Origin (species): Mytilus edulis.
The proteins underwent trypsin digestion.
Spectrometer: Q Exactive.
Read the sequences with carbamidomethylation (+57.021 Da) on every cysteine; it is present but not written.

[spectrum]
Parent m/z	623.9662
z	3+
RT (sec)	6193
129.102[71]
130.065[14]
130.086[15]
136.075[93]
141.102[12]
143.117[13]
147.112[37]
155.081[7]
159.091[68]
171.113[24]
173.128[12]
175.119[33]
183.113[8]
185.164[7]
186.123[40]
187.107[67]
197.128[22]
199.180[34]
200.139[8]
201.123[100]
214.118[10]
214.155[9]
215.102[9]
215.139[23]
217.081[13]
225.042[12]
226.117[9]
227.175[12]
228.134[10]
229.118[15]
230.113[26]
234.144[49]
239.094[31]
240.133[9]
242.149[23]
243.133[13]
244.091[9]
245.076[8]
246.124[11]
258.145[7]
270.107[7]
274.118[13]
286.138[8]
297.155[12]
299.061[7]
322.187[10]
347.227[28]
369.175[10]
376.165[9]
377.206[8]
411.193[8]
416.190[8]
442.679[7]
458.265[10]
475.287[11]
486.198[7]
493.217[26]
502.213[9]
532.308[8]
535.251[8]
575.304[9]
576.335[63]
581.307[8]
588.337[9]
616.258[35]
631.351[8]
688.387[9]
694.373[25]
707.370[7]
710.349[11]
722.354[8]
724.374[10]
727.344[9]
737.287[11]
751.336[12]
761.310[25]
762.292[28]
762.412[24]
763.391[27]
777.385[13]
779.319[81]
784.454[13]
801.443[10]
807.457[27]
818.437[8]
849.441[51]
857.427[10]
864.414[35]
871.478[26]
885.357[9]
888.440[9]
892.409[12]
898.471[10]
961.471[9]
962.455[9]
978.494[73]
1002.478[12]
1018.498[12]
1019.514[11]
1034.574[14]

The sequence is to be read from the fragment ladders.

Charge 3+ and m/z 623.9662 put the neutral mass of the precursor at 1868.877 Da.

y ladder as read from the C-terminus, with water plus a proton (19.018) as the base:
y1 147.112: +128.094 = K
y2 234.144: +87.032 = S
y3 347.227: +113.083 = L/I
y4 475.287: +128.060 = Q
y5 576.335: +101.048 = T
y6 762.412: +186.077 = W
y7 849.441: +87.029 = S
y8 978.494: +129.053 = E
Beyond the last y ion, up to the whole peptide (MH+): 891.39 = a gap that this step does not resolve

We read the b series from the N-terminus, starting from a proton (1.007):
b2 245.076: +244.069 = maybe D + E, or M(+15.99) + P; order not shown
b4 502.213: +257.137 = maybe E + K, or R + T; order not shown
b5 616.258: +114.045 = N
b6 779.319: +163.061 = Y
b7 892.409: +113.090 = L/I

Together the steps give {244.069}{257.137}NYLESWTQLSK, with each open stretch written as its mass. Leu and Ile weigh the same, so both are written L.

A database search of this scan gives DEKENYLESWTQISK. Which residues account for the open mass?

244.069 Da is DE, whose residues add up to 244.070.
257.137 Da is KE, whose residues add up to 257.138.
Its calculated mass is 1868.879 Da, and the precursor gives 1868.877.

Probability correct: 99%
Fragment ions: 136.075 [Y immonium] | 779.319 [b6] | 978.494 [y8] | 129.102 [y1-H2O] | 159.091 [W immonium] | 576.335 [y5] | 849.441 [y7] | 234.144 [y2] | 147.112 [y1] | 616.258 [b5] | 762.292 [b6-NH3] | 347.227 [y3] | 761.310 [b6-H2O] | 762.412 [y6] | 130.086 [y1-NH3] | 217.081 [a2] | 892.409 [b7] | 475.287 [y4] | 458.265 [y4-NH3] | 502.213 [b4] | 961.471 [y8-NH3] | 245.076 [b2] | 535.251 [int(KENY)] | 416.190 [int(WTQ)]